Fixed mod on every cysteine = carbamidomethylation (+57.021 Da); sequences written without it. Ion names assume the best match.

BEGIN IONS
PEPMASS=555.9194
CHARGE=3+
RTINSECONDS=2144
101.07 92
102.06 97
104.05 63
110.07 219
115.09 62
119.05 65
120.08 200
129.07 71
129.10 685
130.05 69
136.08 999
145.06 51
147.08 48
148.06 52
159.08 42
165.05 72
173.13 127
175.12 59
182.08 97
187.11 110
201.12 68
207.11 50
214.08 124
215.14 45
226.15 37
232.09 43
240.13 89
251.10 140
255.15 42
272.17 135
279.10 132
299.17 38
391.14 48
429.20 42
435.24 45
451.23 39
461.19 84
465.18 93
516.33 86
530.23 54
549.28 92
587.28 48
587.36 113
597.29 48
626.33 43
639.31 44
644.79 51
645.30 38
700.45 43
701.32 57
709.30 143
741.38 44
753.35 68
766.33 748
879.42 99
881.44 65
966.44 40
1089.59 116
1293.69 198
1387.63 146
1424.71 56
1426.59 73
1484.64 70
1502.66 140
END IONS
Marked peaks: 182.08 (y1 +Y); 639.31 (y6); 753.35 (y7 +N); 881.44 (y8 +K); 587.28 (y10^2+ +YE); 644.79 (y11^2+ +D); 1387.63 (y12 +V); 1502.66 (y13 +D); 279.10 (b2 +YD); 1484.64 (b13); 251.10 (a2); 102.06 (E immonium); 136.08 (Y immonium)
Putative IDs:
- YDVDYEKNAKGSNY (0.99)
Modified residues: none
Chemical formula: C73H104N18O27
Calculated monoisotopic mass: 1664.7318 Da
Share of listed intensity explained: 29%
Bond coverage: 8 of 13
Protein match: Protein disulfide-isomerase A3 (Pdia3, P27773)
Species: Mus musculus

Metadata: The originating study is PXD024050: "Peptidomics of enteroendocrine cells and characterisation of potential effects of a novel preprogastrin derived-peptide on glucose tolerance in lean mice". The biological source of the sample is Mus musculus. The experiment did not involve protease digestion of the sample. Acquired on Q Exactive.